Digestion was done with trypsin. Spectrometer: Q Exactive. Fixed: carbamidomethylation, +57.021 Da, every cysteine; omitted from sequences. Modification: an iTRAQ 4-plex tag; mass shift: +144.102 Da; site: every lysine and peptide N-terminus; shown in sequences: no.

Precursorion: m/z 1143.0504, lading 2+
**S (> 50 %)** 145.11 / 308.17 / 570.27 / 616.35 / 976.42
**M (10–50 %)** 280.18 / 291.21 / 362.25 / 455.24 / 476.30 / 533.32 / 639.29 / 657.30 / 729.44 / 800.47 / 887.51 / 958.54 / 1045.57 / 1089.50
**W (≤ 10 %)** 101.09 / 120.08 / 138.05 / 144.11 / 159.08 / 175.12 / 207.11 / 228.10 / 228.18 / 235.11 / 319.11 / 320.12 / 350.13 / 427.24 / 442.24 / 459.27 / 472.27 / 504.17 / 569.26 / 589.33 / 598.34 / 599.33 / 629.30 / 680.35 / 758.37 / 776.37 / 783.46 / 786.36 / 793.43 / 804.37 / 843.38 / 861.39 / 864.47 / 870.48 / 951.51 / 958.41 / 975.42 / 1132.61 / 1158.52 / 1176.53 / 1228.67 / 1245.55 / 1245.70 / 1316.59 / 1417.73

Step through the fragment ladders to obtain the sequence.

Taking the precursor at m/z 1143.0504 with its charge of 2+, we get a neutral mass of 2284.086 Da.

We read the y series from the C-terminus, starting from water plus a proton (19.018):
y1 291.21: +272.19 = K(+144.10)
y2 362.25: +71.04 = A
y3 476.30: +114.05 = N
y4 533.32: +57.02 = G
y5 680.35: +147.03 = M(+15.99)
y6 793.43: +113.08 = L/I
y7 864.47: +71.04 = A
y8 951.51: +87.04 = S
Intact peptide (MH+) less the final y ion: 1333.58 = residues left unassigned

Start at 1.007 (a proton) and follow the b series from the N-terminus:
b1 308.17: +307.16 = Y with the terminal +144.10
b2 455.24: +147.07 = F
b3 570.27: +115.03 = D
b4 657.30: +87.03 = S
b5 804.37: +147.07 = F
b6 861.39: +57.02 = G
b7 976.42: +115.03 = D
b8 1089.50: +113.08 = L/I
b9 1176.53: +87.03 = S

Given the precursor mass, the b ion at 1176.53 and the y ion at 951.51 break bonds that are 158.06 apart: a gap (could be A + S, or G + T, in either order)

What the steps support is YFDSFGDLS[gap 158.06]SALM[Oxidation]GNAK; they leave the rest open. L is written for L/I.

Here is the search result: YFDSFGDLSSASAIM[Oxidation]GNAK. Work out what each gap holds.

- SA: calculated 158.069, observed 158.06
Peptide mass: 2284.093 Da (calculated).

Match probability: 99%
Peak identities:
m/z 120.08: imm(F)
m/z 145.11: whole tag
m/z 159.08: internal SA
m/z 207.11: internal SF-28
m/z 235.11: internal SF
m/z 280.18: a1
m/z 291.21: y1
m/z 308.17: b1
m/z 319.11: internal M[Oxidation]GN
m/z 320.12: internal FGD
m/z 350.13: internal FDS
m/z 362.25: y2
m/z 427.24: a2
m/z 455.24: b2
m/z 459.27: y3-17
m/z 476.30: y3
m/z 533.32: y4
m/z 570.27: b3
m/z 616.35: y5-64
m/z 629.30: a4
m/z 639.29: b4-18
m/z 657.30: b4
m/z 680.35: y5
m/z 729.44: y6-64
m/z 776.37: a5
m/z 786.36: b5-18
m/z 793.43: y6
m/z 800.47: y7-64
m/z 804.37: b5
m/z 843.38: b6-18
m/z 861.39: b6
m/z 864.47: y7
m/z 887.51: y8-64
m/z 951.51: y8
m/z 958.41: b7-18
m/z 958.54: y9-64
m/z 976.42: b7
m/z 1045.57: y10-64
m/z 1089.50: b8
m/z 1132.61: y11-64
m/z 1158.52: b9-18
m/z 1176.53: b9
m/z 1245.55: b10-18
m/z 1245.70: y12-64
m/z 1316.59: b11-18
m/z 1417.73: y14-64